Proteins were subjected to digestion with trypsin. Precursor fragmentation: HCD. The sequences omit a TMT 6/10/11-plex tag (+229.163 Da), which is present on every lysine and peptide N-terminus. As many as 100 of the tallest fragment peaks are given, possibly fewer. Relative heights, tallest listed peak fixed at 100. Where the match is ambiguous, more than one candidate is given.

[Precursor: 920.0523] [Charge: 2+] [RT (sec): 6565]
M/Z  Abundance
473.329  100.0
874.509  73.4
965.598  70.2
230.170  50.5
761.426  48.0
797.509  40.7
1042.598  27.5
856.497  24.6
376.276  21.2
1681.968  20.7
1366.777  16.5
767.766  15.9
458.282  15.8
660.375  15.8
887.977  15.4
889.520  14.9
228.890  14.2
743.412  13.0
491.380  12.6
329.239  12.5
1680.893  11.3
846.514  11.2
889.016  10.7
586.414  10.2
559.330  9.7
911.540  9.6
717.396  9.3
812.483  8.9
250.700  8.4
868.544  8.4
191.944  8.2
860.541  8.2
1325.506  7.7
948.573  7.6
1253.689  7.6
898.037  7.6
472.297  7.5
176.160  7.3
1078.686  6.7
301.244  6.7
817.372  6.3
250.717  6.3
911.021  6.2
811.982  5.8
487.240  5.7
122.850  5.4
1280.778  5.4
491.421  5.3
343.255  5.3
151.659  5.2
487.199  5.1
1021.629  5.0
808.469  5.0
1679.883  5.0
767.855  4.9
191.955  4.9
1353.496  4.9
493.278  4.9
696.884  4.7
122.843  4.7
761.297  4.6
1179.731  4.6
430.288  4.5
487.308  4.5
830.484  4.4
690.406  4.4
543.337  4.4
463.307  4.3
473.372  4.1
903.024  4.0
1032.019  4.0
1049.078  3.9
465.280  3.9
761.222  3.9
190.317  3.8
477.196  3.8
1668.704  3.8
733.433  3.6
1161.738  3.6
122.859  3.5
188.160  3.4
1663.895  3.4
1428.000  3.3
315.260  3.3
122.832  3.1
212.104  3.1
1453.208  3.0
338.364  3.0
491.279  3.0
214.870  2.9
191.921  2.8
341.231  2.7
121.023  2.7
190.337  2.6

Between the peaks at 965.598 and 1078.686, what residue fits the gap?
Here the gap is 113.088, a match for leucine or isoleucine (L/I) with its residue mass of 113.084.

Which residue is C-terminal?
Lysine (K).

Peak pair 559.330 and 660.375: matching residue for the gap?
Difference 101.045, in line with threonine (T) (residue mass 101.048).

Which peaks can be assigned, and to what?
y2 473.329; b6 874.509; y7 965.598; intact tag 230.170; b5 761.426; y5 797.509; b8 1042.598; b6-H2O 856.497; y1 376.276; b11 1366.777; b2 458.282; b4 660.375; b5-H2O 743.412; b1 329.239; a6 846.514; y3 586.414; b3 559.330; precursor-NH3++ 911.540; y6 868.544; y7-NH3 948.573; b10 1253.689; y8 1078.686; a1 301.244; y10 1280.778; int PAPNL 493.278; y9 1179.731; a2 430.288; a5 733.433; int PN 212.104

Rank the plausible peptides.
VETTTLPAPNLPK (0.99)